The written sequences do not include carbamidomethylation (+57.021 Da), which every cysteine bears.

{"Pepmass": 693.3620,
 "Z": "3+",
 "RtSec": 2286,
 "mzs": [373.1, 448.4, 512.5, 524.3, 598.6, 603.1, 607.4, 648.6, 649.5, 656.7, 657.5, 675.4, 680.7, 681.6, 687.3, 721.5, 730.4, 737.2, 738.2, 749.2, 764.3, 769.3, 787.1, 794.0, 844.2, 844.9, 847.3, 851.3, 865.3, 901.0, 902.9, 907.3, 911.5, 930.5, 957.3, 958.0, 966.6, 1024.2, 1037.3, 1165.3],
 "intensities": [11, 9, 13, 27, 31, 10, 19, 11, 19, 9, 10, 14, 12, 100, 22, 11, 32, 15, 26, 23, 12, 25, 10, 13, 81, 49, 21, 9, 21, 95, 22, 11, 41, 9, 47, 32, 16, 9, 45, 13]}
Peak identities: y3 +ILK = 373.1, y6 +YLD = 764.3, y7 +T = 865.3, y9 +GD = 1037.3, y10 +Q = 1165.3, y11++ +F = 656.7, y13++ +PQ = 769.3, y15++ +QR = 911.5, b10++ = 607.4, b11++ +T = 657.5, b6-NH3 = 749.2, b12-H2O++ = 730.4, b14-H2O++ = 844.2, b15-H2O++ = 901.0, b16-H2O++ = 957.3, a6 = 738.2, y14++ or y7-H2O = 847.3, b16++ or y16-H2O++ = 966.6, parent-H2O+++ = 687.3
Possible peptides: {"QQQRPQFQGDTYLDILK": "99%"}
Mods: none
Formula: C92H144N26O29
Calculated mass: 2077.0593 Da
Backbone bonds with an ion: 8 of 16
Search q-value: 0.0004
Source protein: Aryl-alcohol dehydrogenase-like predicted oxidoreductase (C8U37_1303, A0A2T5I8X1)
Location: 225-241
Protein's organism: Trichococcus patagoniensis
Measured neutral mass: 2077.064 Da
Order not shown by the fragments: Q3-R4, P5-Q6, G9-D10, Y12-D14, I15-K17

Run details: The sample originates from Trichococcus patagoniensis. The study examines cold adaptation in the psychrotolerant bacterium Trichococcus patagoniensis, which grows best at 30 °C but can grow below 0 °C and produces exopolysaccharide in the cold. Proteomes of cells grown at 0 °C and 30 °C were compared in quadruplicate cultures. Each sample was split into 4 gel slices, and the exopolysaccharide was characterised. Sample conditions: strain: DSM 18806T; material: cells; treatment: growth at 30 °C; extract: French press lysate, in-gel tryptic digest; fraction: gel slice c. Digest: trypsin. Measured on LTQ Orbitrap (CID). Fragment masses are of low resolution, good to about 0.5 m/z.